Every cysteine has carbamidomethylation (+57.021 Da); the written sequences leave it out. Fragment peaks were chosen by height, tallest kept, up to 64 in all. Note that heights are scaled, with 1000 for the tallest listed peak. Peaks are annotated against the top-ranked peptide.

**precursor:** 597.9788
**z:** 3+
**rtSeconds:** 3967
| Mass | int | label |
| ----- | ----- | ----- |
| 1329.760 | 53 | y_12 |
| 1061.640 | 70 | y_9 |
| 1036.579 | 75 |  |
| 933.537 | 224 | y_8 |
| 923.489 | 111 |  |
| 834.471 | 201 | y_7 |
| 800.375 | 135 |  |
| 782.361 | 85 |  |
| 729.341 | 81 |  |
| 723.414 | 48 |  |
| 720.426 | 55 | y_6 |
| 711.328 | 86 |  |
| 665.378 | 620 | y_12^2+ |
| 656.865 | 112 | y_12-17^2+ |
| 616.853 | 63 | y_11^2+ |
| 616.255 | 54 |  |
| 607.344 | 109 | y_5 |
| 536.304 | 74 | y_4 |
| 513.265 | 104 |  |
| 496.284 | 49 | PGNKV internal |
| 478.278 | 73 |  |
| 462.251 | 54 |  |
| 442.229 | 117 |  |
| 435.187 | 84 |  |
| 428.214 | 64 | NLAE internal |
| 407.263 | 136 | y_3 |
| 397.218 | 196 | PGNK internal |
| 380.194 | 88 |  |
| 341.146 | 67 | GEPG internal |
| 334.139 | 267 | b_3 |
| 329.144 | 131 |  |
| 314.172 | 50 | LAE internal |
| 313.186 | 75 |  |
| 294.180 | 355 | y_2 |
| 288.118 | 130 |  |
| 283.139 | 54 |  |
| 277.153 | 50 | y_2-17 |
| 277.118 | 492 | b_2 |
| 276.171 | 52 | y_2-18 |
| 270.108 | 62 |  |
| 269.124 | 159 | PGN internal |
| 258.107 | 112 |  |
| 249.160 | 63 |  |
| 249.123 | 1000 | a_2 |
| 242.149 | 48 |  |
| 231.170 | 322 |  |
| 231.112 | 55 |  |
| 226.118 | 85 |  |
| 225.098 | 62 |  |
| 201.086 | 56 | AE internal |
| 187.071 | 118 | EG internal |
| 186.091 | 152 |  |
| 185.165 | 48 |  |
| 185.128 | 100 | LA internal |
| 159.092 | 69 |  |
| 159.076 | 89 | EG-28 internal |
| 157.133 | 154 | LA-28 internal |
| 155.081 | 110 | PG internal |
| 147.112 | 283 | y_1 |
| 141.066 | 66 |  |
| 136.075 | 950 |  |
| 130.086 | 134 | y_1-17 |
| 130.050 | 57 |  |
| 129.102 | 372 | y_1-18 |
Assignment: FEGEPGNKVNLAELFK
Conf.: 99%
PTMs: none | Elemental formula: C82H126N20O25 | Calculated mass: 1790.9203 Da | Precursor mass error: -3.2 ppm | Intensity explained: 61% | Cleavages seen: 13 of 15 | Protein match: Peroxiredoxin-5, mitochondrial (PRDX5, P30044) | Protein positions: 68-83 | Organism: Homo sapiens | Neutral mass: 1790.915 Da | Residues whose order the peaks leave open: F1-E2, G6-N7

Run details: Derived from Homo sapiens. Recorded for this sample: clinical group: rheumatoid arthritis; material: CD14+ monocytes; treatment: tocilizumab; time: 4 months; method: LC-MS/MS Q Exactive. Fragmentation used: HCD.